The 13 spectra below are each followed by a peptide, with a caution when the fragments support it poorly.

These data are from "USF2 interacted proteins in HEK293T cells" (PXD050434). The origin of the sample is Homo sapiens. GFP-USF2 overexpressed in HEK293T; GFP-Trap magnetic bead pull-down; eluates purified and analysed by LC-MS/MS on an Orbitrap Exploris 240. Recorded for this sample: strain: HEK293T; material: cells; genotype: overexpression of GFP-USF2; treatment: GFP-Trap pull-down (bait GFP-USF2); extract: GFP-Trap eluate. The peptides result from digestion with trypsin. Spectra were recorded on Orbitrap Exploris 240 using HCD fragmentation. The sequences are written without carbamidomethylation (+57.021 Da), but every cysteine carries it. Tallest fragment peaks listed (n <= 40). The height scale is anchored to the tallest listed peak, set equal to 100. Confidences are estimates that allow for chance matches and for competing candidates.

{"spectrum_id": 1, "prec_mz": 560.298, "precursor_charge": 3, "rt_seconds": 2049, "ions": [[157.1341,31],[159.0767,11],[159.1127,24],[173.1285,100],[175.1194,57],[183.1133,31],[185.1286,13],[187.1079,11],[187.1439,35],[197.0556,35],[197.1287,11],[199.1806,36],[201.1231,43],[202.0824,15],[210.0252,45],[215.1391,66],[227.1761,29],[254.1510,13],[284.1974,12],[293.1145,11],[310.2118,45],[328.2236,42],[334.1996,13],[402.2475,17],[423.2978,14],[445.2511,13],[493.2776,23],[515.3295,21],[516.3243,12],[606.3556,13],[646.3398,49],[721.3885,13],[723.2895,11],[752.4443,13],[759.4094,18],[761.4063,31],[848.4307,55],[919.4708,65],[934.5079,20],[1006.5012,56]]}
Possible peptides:
* HIEILDQALSNAQAR (prob. 65%)
* something else (prob. 35%)
Measured neutral mass: 1677.872 Da
Annotation:
175.1194  y1
445.2511  y4
493.2776  b4
606.3556  b5
721.3885  b6
759.4094  y7

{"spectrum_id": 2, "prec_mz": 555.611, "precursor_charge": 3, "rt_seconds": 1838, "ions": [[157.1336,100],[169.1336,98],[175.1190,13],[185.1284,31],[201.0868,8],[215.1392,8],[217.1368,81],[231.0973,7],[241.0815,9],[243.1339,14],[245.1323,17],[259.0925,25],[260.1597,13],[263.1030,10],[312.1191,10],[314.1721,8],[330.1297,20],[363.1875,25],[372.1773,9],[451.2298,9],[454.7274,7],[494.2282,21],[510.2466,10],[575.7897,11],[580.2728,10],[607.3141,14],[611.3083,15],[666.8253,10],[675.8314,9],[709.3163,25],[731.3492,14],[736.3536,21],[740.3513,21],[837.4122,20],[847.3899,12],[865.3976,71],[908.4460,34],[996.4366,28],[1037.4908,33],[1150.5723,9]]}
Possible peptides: unknown
Measured neutral mass: 1663.811 Da

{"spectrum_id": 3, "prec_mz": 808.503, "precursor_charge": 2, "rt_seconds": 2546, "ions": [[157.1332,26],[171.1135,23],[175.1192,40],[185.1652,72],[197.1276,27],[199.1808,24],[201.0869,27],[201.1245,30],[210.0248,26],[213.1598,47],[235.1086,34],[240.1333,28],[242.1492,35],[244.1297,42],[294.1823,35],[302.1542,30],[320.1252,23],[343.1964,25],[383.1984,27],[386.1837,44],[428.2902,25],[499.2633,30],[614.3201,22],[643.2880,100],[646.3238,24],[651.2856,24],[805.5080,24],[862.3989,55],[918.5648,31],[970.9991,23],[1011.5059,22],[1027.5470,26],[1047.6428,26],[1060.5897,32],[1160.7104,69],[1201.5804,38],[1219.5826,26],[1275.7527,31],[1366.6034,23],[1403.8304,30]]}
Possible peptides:
* VLSRKLVAIFNLSR (prob. 30%)
* something else (prob. 70%)
Measured neutral mass: 1614.991 Da
Annotation:
175.1192  y1
185.1652  a2
213.1598  b2
1160.7104  y10
1403.8304  y12

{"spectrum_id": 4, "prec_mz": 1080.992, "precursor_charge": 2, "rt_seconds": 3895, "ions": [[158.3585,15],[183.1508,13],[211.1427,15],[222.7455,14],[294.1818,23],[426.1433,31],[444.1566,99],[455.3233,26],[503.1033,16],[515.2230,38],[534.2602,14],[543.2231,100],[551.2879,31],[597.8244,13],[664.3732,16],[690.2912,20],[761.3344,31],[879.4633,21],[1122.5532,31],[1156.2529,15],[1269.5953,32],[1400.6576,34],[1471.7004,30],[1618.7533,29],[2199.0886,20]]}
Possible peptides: unidentified
Measured neutral mass: 2159.969 Da

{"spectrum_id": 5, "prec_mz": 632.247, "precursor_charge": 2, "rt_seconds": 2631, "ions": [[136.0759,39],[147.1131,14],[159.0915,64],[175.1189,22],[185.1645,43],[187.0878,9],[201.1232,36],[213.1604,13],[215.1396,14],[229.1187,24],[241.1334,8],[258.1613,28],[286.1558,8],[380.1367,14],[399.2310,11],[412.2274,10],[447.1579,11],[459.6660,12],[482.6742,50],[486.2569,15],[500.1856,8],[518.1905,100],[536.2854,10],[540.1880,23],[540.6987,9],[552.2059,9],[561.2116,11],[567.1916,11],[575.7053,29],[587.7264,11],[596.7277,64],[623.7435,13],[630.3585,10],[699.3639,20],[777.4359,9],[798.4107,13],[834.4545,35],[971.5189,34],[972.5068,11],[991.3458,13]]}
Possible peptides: none found
Measured neutral mass: 1262.479 Da

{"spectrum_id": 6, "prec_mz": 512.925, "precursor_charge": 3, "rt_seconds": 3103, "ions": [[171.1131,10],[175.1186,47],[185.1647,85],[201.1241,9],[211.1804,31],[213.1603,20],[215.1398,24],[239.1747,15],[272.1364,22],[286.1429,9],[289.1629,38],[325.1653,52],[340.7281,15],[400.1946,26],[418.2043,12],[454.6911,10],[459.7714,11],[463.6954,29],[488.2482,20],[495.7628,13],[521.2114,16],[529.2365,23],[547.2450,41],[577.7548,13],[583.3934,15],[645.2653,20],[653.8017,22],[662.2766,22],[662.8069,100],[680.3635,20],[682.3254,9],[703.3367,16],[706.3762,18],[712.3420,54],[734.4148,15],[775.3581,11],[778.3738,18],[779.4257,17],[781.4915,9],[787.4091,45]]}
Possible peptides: unassigned
Measured neutral mass: 1535.753 Da

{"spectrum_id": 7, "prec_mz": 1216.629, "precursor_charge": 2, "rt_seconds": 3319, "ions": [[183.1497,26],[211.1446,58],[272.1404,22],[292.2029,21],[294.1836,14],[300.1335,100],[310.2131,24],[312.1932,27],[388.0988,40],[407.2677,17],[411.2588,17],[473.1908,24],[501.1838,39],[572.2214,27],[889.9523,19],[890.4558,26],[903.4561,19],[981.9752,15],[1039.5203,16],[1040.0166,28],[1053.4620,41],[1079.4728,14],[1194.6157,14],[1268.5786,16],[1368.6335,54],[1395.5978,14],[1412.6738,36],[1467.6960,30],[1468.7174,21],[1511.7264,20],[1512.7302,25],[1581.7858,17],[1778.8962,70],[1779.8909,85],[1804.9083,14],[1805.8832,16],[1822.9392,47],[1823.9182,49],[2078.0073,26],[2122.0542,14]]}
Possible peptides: no peptide assigned
Measured neutral mass: 2431.243 Da

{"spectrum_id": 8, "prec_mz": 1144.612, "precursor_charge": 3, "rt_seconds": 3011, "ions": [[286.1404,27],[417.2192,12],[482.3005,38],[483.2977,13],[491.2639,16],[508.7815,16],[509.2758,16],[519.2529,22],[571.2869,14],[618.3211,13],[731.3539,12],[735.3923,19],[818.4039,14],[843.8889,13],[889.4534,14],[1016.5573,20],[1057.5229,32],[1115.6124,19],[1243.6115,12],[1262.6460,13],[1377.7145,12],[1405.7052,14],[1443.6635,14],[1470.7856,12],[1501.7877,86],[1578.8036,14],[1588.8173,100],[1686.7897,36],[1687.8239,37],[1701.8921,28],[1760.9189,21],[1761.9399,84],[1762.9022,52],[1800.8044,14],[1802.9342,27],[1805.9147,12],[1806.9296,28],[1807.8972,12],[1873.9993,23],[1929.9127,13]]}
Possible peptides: unassigned
Measured neutral mass: 3430.814 Da

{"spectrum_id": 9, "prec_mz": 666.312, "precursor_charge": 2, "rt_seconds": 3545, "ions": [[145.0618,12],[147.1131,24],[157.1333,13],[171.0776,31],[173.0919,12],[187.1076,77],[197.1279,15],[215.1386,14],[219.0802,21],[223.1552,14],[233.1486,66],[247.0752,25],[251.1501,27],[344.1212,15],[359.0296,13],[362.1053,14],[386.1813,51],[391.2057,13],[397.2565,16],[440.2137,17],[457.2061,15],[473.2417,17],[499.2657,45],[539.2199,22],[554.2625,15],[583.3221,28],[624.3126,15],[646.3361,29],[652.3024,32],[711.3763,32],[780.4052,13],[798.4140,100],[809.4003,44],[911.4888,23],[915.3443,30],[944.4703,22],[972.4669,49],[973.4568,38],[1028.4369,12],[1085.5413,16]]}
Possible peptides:
* MDLPSLEHMMK (prob. 60%)
* something else (prob. 40%)
Measured neutral mass: 1330.609 Da
Annotation:
147.1131  y1
219.0802  a2
247.0752  b2
386.1813  y6-NH3²⁺
972.4669  y8
1085.5413  y9

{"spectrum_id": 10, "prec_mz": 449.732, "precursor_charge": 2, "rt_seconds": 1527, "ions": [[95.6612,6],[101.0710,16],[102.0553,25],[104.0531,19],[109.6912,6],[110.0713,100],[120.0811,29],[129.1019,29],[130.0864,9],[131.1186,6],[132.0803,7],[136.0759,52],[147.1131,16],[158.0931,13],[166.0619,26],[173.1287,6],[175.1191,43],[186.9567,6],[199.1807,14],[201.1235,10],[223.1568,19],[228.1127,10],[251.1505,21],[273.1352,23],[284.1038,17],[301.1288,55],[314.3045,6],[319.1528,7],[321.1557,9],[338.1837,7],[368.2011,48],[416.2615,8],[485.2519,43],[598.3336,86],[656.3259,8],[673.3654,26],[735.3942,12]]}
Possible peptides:
* YHVSQHK (prob. 45%)
* something else (prob. 55%)
Measured neutral mass: 897.449 Da
Annotation:
101.0710  imm Q
110.0713  imm H
129.1019  y1-H2O
130.0864  y1-NH3
136.0759  imm Y
147.1131  y1
273.1352  a2
301.1288  b2
368.2011  y6²⁺
598.3336  y5
735.3942  y6

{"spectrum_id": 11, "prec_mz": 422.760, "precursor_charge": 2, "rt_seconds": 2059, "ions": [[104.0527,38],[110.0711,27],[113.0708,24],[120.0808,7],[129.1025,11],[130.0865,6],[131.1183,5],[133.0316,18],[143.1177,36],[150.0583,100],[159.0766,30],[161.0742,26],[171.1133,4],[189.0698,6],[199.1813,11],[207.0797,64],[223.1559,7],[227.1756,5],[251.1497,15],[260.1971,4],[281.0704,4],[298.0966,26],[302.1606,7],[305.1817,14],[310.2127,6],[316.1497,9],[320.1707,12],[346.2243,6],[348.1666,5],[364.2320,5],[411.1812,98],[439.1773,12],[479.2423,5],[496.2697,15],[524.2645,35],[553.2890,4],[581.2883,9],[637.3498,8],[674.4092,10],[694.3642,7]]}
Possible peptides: not identified
Measured neutral mass: 843.505 Da

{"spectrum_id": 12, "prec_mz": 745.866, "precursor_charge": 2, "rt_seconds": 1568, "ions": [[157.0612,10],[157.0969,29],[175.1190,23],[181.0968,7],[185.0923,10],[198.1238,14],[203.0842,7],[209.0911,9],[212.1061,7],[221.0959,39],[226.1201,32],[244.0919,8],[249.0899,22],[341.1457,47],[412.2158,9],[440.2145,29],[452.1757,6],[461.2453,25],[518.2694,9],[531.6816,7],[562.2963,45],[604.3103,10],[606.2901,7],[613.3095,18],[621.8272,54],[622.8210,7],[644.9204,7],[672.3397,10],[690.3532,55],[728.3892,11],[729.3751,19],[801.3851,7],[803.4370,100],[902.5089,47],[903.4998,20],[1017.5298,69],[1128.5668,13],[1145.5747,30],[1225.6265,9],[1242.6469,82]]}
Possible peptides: unknown
Measured neutral mass: 1489.717 Da

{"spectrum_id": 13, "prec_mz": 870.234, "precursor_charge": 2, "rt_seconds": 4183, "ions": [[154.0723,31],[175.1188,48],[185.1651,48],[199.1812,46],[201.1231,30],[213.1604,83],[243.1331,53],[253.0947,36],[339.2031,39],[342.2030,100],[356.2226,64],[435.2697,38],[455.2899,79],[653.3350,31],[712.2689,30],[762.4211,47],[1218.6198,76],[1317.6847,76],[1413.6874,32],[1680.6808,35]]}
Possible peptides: not identified
Measured neutral mass: 1738.453 Da